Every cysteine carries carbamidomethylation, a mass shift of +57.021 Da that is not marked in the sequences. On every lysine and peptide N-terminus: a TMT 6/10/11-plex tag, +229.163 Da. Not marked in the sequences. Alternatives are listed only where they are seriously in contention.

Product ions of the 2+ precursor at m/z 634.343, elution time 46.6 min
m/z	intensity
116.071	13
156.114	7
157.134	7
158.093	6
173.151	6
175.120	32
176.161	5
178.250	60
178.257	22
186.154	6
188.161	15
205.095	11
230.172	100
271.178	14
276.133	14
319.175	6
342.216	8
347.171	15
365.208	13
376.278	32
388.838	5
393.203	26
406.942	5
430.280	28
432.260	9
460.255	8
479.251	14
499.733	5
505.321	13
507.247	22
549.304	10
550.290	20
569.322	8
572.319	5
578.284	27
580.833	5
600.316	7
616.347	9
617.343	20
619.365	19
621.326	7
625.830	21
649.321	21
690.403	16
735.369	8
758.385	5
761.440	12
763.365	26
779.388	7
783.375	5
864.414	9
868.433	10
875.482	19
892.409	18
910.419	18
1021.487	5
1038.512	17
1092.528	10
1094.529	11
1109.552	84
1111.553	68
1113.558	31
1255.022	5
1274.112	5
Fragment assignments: 376.278 [y1 +K] | 505.321 [y2 +E] | 619.365 [y3 +N] | 690.403 [y4 +A] | 761.440 [y5 +A] | 875.482 [y6 +N] | 393.203 [b1 +M[Dioxidation]] | 507.247 [b2 +N] | 578.284 [b3 +A] | 649.321 [b4 +A] | 763.365 [b5 +N] | 892.409 [b6 +E] | 365.208 [a1] | 479.251 [a2] | 550.290 [a3] | 621.326 [a4] | 735.369 [a5] | 864.414 [a6] | 625.830 [precursor-NH3^2] | 230.172 [cleaved tag]
Best candidate: M[Dioxidation]NAANEK
Probability correct: 0.90
Formula: C46[13C]8H92N12[15N]2O18S | Backbone bonds with an ion: 6 of 6 | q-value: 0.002 | Taxon: Desulfitobacterium hafniense | Residues the ladder does not order: none

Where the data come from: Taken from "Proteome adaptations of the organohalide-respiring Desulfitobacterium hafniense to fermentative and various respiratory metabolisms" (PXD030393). The sample material stems from Desulfitobacterium hafniense DCB-2. Recorded for this sample: strain: DCB-2; material: cells; extract: OFF-Gel peptide fraction; fraction: 07. Protein cleavage by trypsin. The peptide ions were fragmented by HCD; the mass spectrometer was Orbitrap Fusion Lumos.